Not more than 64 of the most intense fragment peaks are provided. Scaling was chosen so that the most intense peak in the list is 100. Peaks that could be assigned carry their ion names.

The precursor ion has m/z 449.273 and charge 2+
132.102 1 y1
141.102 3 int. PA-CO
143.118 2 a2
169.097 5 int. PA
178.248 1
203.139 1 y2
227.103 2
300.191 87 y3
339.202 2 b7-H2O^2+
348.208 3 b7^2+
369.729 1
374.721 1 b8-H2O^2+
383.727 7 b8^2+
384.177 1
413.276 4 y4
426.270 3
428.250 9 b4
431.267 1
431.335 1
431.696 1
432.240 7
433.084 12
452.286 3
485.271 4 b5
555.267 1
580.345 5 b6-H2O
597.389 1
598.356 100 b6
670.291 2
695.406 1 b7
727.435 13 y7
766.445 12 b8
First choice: GLKEGIPAL
Confidence: 99%
Other contenders: none found
PTMs: none; Elemental formula: C41H72N10O12; Calculated monoisotopic mass: 896.5331 Da; Bonds covered: 6 of 8; From protein: Elongation factor 2 (EEF2, P13639); Location: 843-851; Organism: Homo sapiens; Precursor neutral mass: 896.531 Da; Order not shown by the fragments: G1-L2, K3-E4

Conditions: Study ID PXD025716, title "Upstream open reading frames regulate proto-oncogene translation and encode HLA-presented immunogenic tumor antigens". The sample was obtained from Homo sapiens. Immunopeptidome study searching for HLA class I ligands derived from upstream open reading frames (uORFs) in malignant and benign tissues to find tumor-associated antigens. This deposit holds only benign CD34-enriched hematopoietic progenitor cells from five donors, each measured in 3 to 5 technical replicate injections. Recorded for this sample: material: CD34-enriched hematopoietic progenitor cells from mobilized blood; clinical group: benign (no hematological malignancy); extract: HLA class I peptides (W6/32 immunoaffinity); method: nano-LC-MS/MS, Orbitrap Fusion Lumos, CID, positive. A protease was not used on the sample before the peptides were measured. Fragmentation by CID.